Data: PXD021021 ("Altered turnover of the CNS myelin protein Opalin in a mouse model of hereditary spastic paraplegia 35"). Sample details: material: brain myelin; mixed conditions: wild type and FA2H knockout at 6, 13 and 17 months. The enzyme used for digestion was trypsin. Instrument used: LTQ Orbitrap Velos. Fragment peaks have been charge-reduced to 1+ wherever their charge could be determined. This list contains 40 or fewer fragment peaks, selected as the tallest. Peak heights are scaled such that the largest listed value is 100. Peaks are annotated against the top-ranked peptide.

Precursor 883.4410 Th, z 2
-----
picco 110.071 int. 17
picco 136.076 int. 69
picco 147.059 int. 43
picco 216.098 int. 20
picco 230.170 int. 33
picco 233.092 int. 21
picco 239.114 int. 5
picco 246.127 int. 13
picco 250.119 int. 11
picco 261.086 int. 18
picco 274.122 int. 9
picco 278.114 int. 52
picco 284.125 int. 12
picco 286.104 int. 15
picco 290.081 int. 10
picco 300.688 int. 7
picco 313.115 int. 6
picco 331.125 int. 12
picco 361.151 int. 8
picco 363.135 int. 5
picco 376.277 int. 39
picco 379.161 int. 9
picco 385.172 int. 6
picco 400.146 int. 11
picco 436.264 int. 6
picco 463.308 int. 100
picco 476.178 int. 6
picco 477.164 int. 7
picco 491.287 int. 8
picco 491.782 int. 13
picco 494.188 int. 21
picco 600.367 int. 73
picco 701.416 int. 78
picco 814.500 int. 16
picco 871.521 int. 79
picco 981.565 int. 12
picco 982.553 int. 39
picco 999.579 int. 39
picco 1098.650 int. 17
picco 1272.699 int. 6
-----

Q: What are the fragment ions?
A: y1 +K[TMT6plex] = 376.28, y2 +S = 463.31, y3 +H = 600.37, y4 +T = 701.42, y5 +L = 814.50, y6 +G = 871.52, y6 2+ = 436.26, y7 +Q = 999.58, y8 +V = 1098.65, y9 +C[Propionamide] = 1272.70, b2 +YN = 278.11, b3 +T = 379.16, b4 +D = 494.19, y7-H2O = 981.57, y7-NH3 = 982.55, y7-H2O 2+ = 491.29, y7-NH3 2+ = 491.78, b2-NH3 = 261.09, b3-H2O = 361.15, b4-H2O = 476.18, b4-NH3 = 477.16, a2 = 250.12, NT internal = 216.10, TH internal = 239.11, C[Propionamide]V-CO internal = 246.13, C[Propionamide]V internal = 274.12, DC[Propionamide] internal = 290.08, NTD-H2O internal = 313.12, NTD internal = 331.13, imm H = 110.07, imm Y = 136.08, whole tag = 230.17

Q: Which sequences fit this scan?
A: YNTDC[Propionamide]VQGLTHSK[TMT6plex]
Assignment confidence: secure